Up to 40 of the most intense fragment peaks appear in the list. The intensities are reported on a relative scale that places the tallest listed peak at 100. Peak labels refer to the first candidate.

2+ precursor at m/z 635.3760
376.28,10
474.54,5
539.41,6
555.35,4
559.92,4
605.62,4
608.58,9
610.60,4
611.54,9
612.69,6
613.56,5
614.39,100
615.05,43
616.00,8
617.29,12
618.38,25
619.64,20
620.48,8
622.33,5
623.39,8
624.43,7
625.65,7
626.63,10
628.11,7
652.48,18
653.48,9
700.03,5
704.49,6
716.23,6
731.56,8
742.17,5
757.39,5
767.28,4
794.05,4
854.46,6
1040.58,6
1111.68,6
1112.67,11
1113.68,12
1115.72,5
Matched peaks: y1+ (376.28), y2+ (539.41), y3+ (652.48), y5+ (854.46), b4+ (618.38), b5+ (731.56), parent-H2O++ (626.63), y3+ M+1 (653.48)
Likeliest peptide: [TMT6plex]-SVSDLYK[TMT6plex]
Certainty: probable
Precursor mass error: -0.6 ppm | Share of listed intensity explained: 21% | Backbone bonds with an ion: 4 of 6 | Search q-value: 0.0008 | Observed mass: 1268.737 Da

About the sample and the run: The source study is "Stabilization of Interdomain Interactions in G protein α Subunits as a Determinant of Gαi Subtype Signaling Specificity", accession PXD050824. Organism of origin: Homo sapiens. Proteolytic enzyme: trypsin. Instrument: Orbitrap Fusion; fragmentation: CID. Expect fragment mass errors of up to 0.5 m/z.